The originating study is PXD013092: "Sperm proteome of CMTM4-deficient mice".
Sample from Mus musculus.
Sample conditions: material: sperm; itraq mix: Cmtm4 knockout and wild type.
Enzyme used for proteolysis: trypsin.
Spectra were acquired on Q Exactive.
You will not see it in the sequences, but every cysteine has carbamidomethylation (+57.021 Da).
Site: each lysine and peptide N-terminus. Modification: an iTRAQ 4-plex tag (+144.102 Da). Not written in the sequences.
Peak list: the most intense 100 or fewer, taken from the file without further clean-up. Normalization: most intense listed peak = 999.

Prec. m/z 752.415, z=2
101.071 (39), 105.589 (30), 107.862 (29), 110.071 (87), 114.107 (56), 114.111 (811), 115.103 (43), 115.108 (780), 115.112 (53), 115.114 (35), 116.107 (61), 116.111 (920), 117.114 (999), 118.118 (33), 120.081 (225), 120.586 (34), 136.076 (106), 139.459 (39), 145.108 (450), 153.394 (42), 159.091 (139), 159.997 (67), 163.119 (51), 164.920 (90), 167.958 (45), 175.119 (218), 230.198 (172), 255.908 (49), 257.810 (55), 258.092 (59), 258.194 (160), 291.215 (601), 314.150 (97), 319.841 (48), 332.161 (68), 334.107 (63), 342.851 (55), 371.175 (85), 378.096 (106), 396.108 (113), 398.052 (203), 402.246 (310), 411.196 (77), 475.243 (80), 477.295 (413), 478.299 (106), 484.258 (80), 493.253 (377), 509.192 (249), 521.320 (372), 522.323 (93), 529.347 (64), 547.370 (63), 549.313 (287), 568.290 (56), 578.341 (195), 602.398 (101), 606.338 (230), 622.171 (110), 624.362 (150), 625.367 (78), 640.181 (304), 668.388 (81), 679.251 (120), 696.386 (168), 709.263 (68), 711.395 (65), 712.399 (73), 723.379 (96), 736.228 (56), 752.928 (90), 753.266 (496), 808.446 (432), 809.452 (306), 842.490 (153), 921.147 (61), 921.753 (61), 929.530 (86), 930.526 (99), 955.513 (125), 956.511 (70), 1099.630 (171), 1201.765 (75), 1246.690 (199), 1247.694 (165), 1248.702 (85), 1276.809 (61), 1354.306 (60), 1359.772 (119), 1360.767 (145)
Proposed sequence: LSGFFPSFWK - confident, 99%
Elemental formula: C71[13C]6H106N14[15N]2O15 | Matched intensity: 58% | Protein: ATP-binding cassette sub-family A member 17 (Abca17, E9PX95) | Organism: Mus musculus | Observed mass: 1502.815 Da | Order not shown by the fragments: S2-G3
Fragment ions:
* 114.107 = reporter
* 114.111 = reporter
* 115.103 = reporter
* 115.108 = reporter
* 115.112 = reporter
* 115.114 = reporter
* 116.107 = reporter
* 116.111 = reporter
* 117.114 = reporter
* 118.118 = reporter M+1
* 120.081 = Imm-F
* 145.108 = whole tag
* 159.091 = Imm-W
* 230.198 = a1
* 258.194 = b1
* 291.215 = y1
* 314.150 = internal FPS-18
* 332.161 = internal FPS
* 402.246 = b3
* 477.295 = y2
* 478.299 = y2 M+1
* 521.320 = a4
* 522.323 = a4 M+1
* 549.313 = b4
* 624.362 = y3
* 625.367 = y3 M+1
* 668.388 = a5
* 696.386 = b5
* 711.395 = y4
* 808.446 = y5
* 809.452 = y5 M+1
* 955.513 = y6
* 956.511 = y6 M+1